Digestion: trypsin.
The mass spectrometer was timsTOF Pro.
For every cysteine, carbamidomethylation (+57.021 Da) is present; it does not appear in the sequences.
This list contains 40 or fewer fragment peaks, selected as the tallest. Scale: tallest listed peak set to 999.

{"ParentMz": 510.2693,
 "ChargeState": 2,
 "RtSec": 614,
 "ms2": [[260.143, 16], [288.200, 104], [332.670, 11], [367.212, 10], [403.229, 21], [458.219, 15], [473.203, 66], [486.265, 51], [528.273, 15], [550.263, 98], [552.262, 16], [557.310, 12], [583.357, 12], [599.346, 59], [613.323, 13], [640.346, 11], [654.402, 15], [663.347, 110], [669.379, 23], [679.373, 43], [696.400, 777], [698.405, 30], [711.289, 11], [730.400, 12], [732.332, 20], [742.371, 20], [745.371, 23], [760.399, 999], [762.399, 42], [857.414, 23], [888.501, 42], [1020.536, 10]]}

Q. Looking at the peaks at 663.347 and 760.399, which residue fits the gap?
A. The gap comes to 97.052. The residue that fits is proline (P), residue mass 97.053.

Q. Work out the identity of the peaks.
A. {"288.20": "y2", "403.23": "y3", "550.26": "y4", "663.35": "y5", "760.40": "y6", "888.50": "y7", "260.14": "b2", "732.33": "b6", "486.27": "y4-CH4SO", "599.35": "y5-CH4SO", "696.40": "y6-CH4SO", "473.20": "internal PIM[+15.9949]D"}

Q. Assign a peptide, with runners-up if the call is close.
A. MKPIM[+15.9949]DLR
ID confidence: 0.99

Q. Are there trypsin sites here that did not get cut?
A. No, none.

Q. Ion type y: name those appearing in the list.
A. y2, y3, y4, y5, y6 and y7.